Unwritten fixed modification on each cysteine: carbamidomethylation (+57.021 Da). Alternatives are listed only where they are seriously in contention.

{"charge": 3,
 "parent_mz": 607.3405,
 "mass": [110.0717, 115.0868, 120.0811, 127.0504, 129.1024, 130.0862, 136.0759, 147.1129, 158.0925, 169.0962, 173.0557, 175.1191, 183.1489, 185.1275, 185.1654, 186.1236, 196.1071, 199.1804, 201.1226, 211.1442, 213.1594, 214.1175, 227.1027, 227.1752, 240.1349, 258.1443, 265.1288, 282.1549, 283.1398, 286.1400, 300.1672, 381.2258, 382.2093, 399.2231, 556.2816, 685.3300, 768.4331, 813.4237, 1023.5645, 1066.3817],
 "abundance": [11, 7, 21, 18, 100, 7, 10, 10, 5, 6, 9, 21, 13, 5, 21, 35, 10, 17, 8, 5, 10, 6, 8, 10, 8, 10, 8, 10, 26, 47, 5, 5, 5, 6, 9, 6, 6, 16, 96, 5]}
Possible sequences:
- GDIIVNGKPIKEYFAR, probability 99%
Molecular formula: C84H134N22O23
Monoisotopic mass: 1818.9992 Da
Bond coverage: 7 of 15
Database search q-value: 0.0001
From protein: Small ribosomal subunit protein uS9 (rpsI, Q0KED8)
Protein positions: 26-41
Taxon: Cupriavidus necator
Precursor neutral mass: 1819.000 Da
Peak annotations: 120.0811 Imm-F, 136.0759 Imm-Y, 158.0925 y1-NH3+, 173.0557 b2+, 175.1191 y1+, 258.1443 a3+, 286.1400 b3+, 300.1672 internal NGK, 399.2231 b4+, 685.3300 y5+, 813.4237 y6+, 1023.5645 y8+

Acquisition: Sample organism: Cupriavidus necator H16. Experimental condition: strain: Re2058/pCB113 (derived from H16); material: promoter pull-down eluate from crude protein extract; medium: mineral salts medium with canola oil and urea; treatment: promoter DNA pull-down. Cleaved with trypsin. Instrument for these spectra: Q Exactive HF. Charge deconvolution was applied to those fragments whose charge was readable.